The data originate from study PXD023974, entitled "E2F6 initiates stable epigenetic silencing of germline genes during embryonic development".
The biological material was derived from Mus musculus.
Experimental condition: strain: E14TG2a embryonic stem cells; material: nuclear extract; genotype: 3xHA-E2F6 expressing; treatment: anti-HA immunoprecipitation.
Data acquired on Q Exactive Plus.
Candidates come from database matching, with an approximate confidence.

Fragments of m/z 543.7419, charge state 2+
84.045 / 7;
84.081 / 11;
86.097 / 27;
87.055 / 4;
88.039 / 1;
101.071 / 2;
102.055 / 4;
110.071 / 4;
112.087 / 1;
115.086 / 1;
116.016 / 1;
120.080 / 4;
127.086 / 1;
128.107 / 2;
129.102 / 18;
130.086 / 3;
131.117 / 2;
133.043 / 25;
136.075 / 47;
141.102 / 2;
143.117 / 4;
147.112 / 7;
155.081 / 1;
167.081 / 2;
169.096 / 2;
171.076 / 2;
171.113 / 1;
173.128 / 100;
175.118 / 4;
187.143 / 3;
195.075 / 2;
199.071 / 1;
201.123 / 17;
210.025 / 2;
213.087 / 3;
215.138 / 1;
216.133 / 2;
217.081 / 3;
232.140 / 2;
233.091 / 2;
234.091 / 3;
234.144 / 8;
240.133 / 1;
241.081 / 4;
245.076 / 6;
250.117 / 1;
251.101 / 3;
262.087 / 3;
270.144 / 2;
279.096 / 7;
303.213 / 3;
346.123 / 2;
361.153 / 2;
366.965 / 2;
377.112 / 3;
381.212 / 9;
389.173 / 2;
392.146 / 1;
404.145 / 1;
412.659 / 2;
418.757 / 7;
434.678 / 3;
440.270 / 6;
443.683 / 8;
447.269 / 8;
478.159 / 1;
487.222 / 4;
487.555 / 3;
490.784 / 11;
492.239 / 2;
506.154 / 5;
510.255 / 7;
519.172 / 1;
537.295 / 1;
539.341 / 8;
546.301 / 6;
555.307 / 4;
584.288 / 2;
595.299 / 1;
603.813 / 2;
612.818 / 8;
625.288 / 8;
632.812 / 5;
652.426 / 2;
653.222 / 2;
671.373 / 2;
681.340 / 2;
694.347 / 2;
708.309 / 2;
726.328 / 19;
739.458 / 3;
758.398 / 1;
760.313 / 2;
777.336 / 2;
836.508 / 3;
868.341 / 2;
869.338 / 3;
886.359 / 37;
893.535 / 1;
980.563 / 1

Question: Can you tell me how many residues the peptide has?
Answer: 9 amino acid residues.

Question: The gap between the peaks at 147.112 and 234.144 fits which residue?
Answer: The separation is 87.032, consistent with serine (S) at residue mass 87.032.

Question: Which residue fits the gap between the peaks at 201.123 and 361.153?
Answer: They sit 160.030 apart, and that matches cysteine (C) with carbamidomethylation (residue mass 160.031).

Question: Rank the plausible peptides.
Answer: SLC[Carbamidomethyl]TDEFSK
Probability correct: 99%

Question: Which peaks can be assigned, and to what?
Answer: 84.045 imm E-H2O | 84.081 imm K-NH3 | 86.097 imm L/I | 88.039 imm D | 102.055 imm E | 120.080 imm F | 129.102 y1-H2O+ | 130.086 y1-NH3+ | 133.043 imm C(cam) | 147.112 y1+ | 173.128 a2+ | 199.071 internal TD-H2O | 201.123 b2+ | 216.133 y2-H2O+ | 217.081 internal TD | 234.091 internal C[Carbamidomethyl]T-CO | 234.144 y2+ | 245.076 internal DE | 262.087 internal C[Carbamidomethyl]T | 346.123 internal TDE | 361.153 b3+ | 377.112 internal C[Carbamidomethyl]TD | 381.212 y3+ | 392.146 internal DEF | 434.678 y7-H2O++ | 443.683 y7++ | 492.239 y4-H2O+ | 506.154 internal C[Carbamidomethyl]TDE | 510.255 y4+ | 726.328 y6+ | 868.341 y7-H2O+ | 869.338 y7-NH3+ | 886.359 y7+

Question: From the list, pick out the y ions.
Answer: y1, y2, y3, y4, y6 and y7.

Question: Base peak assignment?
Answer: That peak, m/z 173.128, is a2+: the first 2 residues (SL), charge 1+, minus CO.

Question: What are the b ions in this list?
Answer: b2 and b3.

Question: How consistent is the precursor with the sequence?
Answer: theoretical_mz=543.7422; error=-0.6 ppm.